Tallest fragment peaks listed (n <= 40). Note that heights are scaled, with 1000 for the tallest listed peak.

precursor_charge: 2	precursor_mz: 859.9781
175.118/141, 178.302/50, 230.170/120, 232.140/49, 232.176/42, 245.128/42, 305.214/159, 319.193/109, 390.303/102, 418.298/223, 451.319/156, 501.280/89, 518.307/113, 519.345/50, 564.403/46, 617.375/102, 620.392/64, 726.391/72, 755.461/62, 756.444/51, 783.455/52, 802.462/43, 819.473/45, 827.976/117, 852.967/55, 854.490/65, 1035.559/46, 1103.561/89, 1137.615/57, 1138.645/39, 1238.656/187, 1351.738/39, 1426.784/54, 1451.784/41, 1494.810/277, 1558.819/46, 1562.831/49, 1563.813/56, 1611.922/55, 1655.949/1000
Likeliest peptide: (+304.21)-LTTYAM(+15.99)TVPFVR (prob. 99%)
Mods: a TMTpro tag on the N-terminus and oxidation on M6 | Chemical formula: C73[13C]7H128N16[15N]2O21S | Share of listed intensity explained: 33% | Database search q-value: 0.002 | From protein: Trifunctional enzyme subunit alpha, mitochondrial (Hadha, Q8BMS1) | Position in protein: 268-279 | Measured neutral mass: 1717.942 Da | Residues whose order the peaks leave open: M6-T7, P9-V11
Identified fragments:
175.12 y1
305.21 intact tag
390.30 a1
418.30 b1
501.28 y4-NH3
518.31 y4
519.35 b2
617.38 y5
620.39 b3
755.46 a4
783.46 b4
827.98 precursor-CH4SO^2
854.49 b5
1035.56 y9-CH4SO

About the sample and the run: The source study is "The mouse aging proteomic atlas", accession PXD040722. Sample source (organism): Mus musculus. Conditions of this sample: strain: C57BL/6J; genotype: wild type; mixed in run: ages 6, 15, 24 and 30 months. Proteins were subjected to digestion with trypsin. The mass spectrometer used for acquisition was Orbitrap Fusion Lumos.